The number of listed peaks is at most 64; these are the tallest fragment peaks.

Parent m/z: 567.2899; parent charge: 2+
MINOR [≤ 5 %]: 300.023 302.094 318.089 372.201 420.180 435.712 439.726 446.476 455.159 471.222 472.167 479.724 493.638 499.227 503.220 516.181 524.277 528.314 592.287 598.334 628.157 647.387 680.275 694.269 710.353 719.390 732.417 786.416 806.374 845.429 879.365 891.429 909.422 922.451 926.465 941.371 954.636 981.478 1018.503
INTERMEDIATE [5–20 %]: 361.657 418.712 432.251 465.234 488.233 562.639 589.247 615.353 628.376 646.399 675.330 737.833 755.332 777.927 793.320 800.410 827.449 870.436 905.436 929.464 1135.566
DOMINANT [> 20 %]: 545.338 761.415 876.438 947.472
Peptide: SVADDTLSVAR (99%)
Modifications: none; Mass error: -6.3 ppm; Share of listed intensity explained: 56%; Cleavages seen: 6 of 10; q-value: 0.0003; Stretches of unproven order: S1-V2, S8-R11
Peak labels:
432.251,y4
545.338,y5
646.399,y6
761.415,y7
876.438,y8
947.472,y9
589.247,b6
528.314,y5-NH3
628.376,y6-H2O
372.201,y7-H2O++
929.464,y9-H2O
465.234,y9-H2O++
870.436,b9-H2O

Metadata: The digesting enzyme was trypsin. Data were collected on timsTOF Pro.